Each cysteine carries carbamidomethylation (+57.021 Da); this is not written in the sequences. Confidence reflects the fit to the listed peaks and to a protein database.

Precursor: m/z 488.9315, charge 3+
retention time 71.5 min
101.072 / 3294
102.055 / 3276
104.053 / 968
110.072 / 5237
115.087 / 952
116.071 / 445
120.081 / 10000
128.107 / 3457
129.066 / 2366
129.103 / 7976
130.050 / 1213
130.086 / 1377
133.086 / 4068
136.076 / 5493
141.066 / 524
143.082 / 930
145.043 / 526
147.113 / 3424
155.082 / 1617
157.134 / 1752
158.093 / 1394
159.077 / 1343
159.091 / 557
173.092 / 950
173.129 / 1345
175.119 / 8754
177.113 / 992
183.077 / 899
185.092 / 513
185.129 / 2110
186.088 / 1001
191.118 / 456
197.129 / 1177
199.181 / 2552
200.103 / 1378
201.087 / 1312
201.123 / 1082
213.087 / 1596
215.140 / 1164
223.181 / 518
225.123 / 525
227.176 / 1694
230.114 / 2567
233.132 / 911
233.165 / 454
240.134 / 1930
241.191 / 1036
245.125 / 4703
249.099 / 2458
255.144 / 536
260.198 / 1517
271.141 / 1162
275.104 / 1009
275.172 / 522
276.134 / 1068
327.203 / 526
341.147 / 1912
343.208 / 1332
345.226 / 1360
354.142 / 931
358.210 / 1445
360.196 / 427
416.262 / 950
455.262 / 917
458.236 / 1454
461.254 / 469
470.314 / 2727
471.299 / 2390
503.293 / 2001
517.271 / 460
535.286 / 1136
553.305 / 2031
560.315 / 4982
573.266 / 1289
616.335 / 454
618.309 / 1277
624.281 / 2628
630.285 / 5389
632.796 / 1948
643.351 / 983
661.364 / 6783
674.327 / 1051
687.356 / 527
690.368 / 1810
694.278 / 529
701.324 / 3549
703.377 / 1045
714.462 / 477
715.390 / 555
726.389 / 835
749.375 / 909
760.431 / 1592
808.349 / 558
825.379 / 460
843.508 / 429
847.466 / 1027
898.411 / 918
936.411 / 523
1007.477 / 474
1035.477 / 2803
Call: IAAAQYSVTGSAVAR
ID confidence: almost certain
Mods: none
Error: -0.4 ppm
Share of listed intensity explained: 25%
Bond coverage: 11 of 14
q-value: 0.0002
Protein: Clathrin coat assembly protein AP180 (Snap91, Q61548)
Taxon: Mus musculus
Precursor neutral mass: 1463.773 Da
Residues the ladder does not order: I1-A2, V13-A14
Labelled peaks: 101.072 = Q immonium, 136.076 = Y immonium, 157.134 = a2, 158.093 = y1-NH3, 175.119 = y1, 185.129 = b2, 271.141 = int(AAQ), 327.203 = b4, 345.226 = y3, 416.262 = y4, 455.262 = b5, 503.293 = y5, 560.315 = y6, 643.351 = y7-H2O, 661.364 = y7, 760.431 = y8, 847.466 = y9

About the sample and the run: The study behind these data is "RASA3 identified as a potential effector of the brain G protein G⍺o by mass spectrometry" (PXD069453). The biological material was derived from Mus musculus. The digest was prepared with trypsin. Which instrument? Q Exactive Plus.